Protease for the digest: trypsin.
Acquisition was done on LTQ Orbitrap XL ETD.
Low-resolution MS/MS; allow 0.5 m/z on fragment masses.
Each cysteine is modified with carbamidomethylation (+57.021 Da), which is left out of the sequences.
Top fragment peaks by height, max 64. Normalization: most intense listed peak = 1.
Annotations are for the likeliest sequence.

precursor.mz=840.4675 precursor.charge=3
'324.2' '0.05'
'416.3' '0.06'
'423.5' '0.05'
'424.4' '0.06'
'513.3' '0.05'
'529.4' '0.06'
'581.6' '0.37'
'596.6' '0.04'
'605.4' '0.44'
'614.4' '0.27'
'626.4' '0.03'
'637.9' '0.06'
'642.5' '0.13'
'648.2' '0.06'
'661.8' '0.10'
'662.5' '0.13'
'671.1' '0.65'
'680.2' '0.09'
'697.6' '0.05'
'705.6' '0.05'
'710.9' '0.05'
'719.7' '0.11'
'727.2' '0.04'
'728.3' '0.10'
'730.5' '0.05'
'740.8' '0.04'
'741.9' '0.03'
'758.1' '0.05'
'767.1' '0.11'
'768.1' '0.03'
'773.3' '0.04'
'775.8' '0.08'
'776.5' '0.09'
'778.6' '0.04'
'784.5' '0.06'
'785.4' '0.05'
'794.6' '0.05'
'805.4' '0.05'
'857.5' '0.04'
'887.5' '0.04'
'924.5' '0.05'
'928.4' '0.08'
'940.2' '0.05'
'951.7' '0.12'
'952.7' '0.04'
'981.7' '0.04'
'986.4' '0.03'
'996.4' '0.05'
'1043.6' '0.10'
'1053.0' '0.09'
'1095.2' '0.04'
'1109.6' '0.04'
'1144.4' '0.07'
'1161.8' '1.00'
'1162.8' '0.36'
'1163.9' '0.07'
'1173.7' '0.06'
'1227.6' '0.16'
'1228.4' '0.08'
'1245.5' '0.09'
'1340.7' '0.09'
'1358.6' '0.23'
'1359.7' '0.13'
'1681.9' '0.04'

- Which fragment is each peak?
  416.3  y3 +LQR
529.4  y4 +L
642.5  y5 +L
951.7  y8 +IPV
1161.8  y10 +PL
581.6  y10++
637.9  y11++ +L
513.3  b4
857.5  b7 +ETN
928.4  b8 +A
1144.4  b10 +DT
1245.5  b11 +T
1358.6  b12 +L
728.3  b13++ +P
1681.9  b15 +LI
1053.0  b19++
1109.6  b20++ +L
1227.6  b11-H2O
1340.7  b12-H2O
671.1  b12-H2O++
775.8  b14-H2O++
614.4  b11-H2O++ or a5
680.2  b12++ or y12-NH3++
719.7  b13-H2O++ or b13-NH3++
1043.6  b19-H2O++ or b9
952.7  y8 iso1
1162.8  y10 iso1
1228.4  b11-H2O iso1
1359.7  b12 iso1

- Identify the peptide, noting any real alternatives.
    HDFIETNADTTLPLIPVLLLQR - 0.99

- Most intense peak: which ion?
  m/z 1161.8, ion y10, the last 10 residues (PLIPVLLLQR), charge 1+.

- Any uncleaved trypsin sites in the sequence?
  None.